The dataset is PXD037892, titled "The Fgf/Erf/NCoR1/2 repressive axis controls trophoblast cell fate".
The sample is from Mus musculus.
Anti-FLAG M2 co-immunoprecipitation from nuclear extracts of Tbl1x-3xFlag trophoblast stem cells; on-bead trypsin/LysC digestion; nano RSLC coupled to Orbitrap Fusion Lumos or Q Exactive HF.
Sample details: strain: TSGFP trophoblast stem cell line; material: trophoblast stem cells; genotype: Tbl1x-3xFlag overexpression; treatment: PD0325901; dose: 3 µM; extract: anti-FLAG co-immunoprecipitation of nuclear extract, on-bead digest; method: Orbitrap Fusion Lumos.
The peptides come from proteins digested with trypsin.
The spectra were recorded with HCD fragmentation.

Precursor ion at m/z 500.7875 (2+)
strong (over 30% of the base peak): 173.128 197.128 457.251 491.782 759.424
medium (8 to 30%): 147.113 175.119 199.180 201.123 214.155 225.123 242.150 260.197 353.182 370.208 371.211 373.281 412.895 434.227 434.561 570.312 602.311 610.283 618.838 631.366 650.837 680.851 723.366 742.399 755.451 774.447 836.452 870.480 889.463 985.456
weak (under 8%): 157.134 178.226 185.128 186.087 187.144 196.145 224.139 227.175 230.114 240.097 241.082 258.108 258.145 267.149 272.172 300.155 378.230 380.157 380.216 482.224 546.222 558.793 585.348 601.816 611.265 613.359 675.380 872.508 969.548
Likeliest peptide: QIQEEILK (confidence 0.60); or IQQEEILK (confidence 0.15); or something else (confidence 0.25)
Explained peaks (first sequence):
m/z 147.113: y1
m/z 199.180: int(IL-CO)
m/z 214.155: a2
m/z 224.139: b2-H2O
m/z 225.123: b2-NH3
m/z 227.175: int(IL)
m/z 230.114: int(QE-CO)
m/z 240.097: int(QE-H2O)
m/z 242.150: b2
m/z 258.108: int(QE)
m/z 260.197: y2
m/z 353.182: b3-NH3
m/z 370.208: b3
m/z 371.211: y6-H2O++
m/z 373.281: y3
m/z 380.216: y6++
m/z 482.224: b4-NH3
m/z 491.782: p-H2O++
m/z 610.283: b5-H2O
m/z 611.265: b5-NH3
m/z 613.359: y5-H2O
m/z 631.366: y5
m/z 723.366: b6-H2O
m/z 742.399: y6-NH3
m/z 759.424: y6
m/z 836.452: b7-H2O
m/z 872.508: y7